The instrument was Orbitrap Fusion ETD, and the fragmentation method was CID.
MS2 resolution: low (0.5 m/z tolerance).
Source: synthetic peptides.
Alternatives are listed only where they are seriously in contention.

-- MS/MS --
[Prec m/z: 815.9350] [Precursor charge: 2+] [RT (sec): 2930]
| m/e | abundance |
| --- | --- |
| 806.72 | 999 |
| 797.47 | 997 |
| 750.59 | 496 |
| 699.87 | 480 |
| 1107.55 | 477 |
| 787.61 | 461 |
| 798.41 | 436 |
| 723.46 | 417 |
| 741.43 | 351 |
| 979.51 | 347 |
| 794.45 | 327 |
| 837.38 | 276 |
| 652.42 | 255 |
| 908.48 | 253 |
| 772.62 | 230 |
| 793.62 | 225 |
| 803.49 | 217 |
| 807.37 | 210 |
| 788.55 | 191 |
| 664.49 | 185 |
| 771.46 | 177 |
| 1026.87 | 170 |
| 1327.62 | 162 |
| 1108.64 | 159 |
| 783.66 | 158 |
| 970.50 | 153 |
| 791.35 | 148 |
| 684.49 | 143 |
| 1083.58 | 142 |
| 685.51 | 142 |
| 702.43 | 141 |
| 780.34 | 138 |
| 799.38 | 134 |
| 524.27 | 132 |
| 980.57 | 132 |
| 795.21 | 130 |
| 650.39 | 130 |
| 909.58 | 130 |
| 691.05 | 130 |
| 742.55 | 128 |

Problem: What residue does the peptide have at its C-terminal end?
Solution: L/I, leucine or isoleucine.

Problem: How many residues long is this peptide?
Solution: 16 residues in total.

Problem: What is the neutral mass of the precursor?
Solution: The value is 1629.855 Da, the product of (m/z − 1.00728) and 2.

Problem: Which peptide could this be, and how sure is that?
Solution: GMTLLHLAAAQGYATL [0.99]

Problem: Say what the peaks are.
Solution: 524.27 [y5], 652.42 [y6], 664.49 [b13++], 699.87 [b14++], 723.46 [y7], 750.59 [b15++], 787.61 [y15++], 794.45 [y8], 806.72 [precursor-H2O++], 837.38 [b8], 908.48 [b9], 909.58 [b9 isotope], 979.51 [b10], 980.57 [b10 isotope], 1107.55 [b11], 1108.64 [b11 isotope], 1327.62 [b13]

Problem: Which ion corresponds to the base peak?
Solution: The ion precursor-H2O++ gives the peak at m/z 806.72; it corresponds to the whole peptide after loss of water.